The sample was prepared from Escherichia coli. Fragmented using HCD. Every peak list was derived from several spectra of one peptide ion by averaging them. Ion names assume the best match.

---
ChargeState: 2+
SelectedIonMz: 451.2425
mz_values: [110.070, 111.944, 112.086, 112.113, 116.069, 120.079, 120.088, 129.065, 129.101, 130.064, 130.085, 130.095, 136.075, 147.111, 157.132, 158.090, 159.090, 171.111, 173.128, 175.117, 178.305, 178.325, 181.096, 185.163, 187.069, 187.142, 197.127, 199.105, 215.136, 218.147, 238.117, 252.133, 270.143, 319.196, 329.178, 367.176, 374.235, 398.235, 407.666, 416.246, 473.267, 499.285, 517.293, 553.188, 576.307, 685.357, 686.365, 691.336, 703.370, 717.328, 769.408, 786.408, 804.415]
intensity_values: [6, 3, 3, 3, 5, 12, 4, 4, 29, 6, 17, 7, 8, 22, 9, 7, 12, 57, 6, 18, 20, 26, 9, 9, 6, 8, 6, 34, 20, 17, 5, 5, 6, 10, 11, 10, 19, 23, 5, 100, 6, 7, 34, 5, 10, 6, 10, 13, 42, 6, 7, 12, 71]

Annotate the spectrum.
- 129.10: y1-H2O
- 130.09: y1-NH3
- 147.11: y1
- 159.09: imm(W)
- 171.11: a2
- 181.10: b2-H2O
- 199.11: b2
- 218.15: y2
- 252.13: internal PTA-H2O
- 270.14: internal PTA
- 319.20: y3
- 367.18: b3-H2O
- 398.24: y4-H2O
- 416.25: y4
- 499.29: y5-H2O
- 517.29: y5
- 685.36: y6-H2O
- 703.37: y6
- 786.41: y7-H2O
- 804.42: y7

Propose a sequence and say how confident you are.
PTWTPTAK
Posterior probability: 0.99

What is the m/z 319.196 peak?
The identity of the m/z 319.196 peak is y3: the last 3 residues (TAK), charge 1+.

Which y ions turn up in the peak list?
y1, y2, y3, y4, y5, y6 and y7.